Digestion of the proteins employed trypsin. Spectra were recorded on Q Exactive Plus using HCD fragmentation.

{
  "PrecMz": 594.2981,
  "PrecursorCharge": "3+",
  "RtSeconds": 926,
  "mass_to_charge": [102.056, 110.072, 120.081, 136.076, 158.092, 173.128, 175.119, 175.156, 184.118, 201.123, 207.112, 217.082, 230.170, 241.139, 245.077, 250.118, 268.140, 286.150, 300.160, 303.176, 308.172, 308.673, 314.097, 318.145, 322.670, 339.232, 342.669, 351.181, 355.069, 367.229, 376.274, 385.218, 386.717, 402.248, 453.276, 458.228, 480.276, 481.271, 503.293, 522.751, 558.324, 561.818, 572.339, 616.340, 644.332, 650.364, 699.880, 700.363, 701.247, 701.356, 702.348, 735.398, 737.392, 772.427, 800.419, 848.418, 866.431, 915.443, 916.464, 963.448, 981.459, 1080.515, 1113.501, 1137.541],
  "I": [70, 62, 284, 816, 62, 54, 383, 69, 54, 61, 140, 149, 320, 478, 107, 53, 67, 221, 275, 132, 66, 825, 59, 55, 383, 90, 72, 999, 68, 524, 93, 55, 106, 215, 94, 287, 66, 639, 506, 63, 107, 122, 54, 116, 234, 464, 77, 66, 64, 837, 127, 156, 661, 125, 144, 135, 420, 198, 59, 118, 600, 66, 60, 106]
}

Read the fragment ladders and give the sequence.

Precursor record: m/z 594.2981 | charge 3+ | neutral mass 1779.872 Da.

y-ion series, C-terminus onward, starting at 19.018 (water plus a proton):
y1 175.119: +156.101 = R
y2 303.176: +128.057 = Q
y3 402.248: +99.072 = V
y4 503.293: +101.045 = T
y5 650.364: +147.071 = F
y6 737.392: +87.028 = S
y7 866.431: +129.039 = E
y8 981.459: +115.028 = D
y(n) 1137.541: +156.082 = a gap that could be R, or G + V
Delta mass, final y ion to intact peptide (MH+): 643.34 = a stretch of undetermined residues

We read the b series from the N-terminus, starting from a proton (1.007):
b1 367.229: +366.222 = H with the terminal +229.16
b2 481.271: +114.042 = N
b3 644.332: +163.061 = Y
b4 701.356: +57.024 = G
b5 800.419: +99.063 = V
b6 915.443: +115.024 = D

The sequence assigned to this spectrum is (+229.16)-HNYGVDESFTVQR, and its computed mass is 1779.874 Da.

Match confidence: confident
Peak labels:
- y1 +R, 175.119
- y2 +Q, 303.176
- y3 +V, 402.248
- y4 +T, 503.293
- y5 +F, 650.364
- y6 +S, 737.392
- y7 +E, 866.431
- y8 +D, 981.459
- y10 +GV, 1137.541
- b1 +(+229.16)-H, 367.229
- b1^2+, 184.118
- b2 +N, 481.271
- b2^2+, 241.139
- b3 +Y, 644.332
- b3^2+, 322.670
- b4 +G, 701.356
- b4^2+, 351.181
- b5 +V, 800.419
- b6 +D, 915.443
- b6^2+, 458.228
- b7^2+ +E, 522.751
- y1-NH3, 158.092
- y2-NH3, 286.150
- y3-NH3, 385.218
- y7-H2O, 848.418
- y8-H2O, 963.448
- b4-NH3^2+, 342.669
- b8-H2O, 1113.501
- a1, 339.232
- a2, 453.276
- a3, 616.340
- a5, 772.427
- int TV-CO, 173.128
- int TV, 201.123
- int ES, 217.082
- int DE, 245.077
- immonium E, 102.056
- immonium H, 110.072
- immonium F, 120.081
- immonium Y, 136.076
- tag ion, 230.170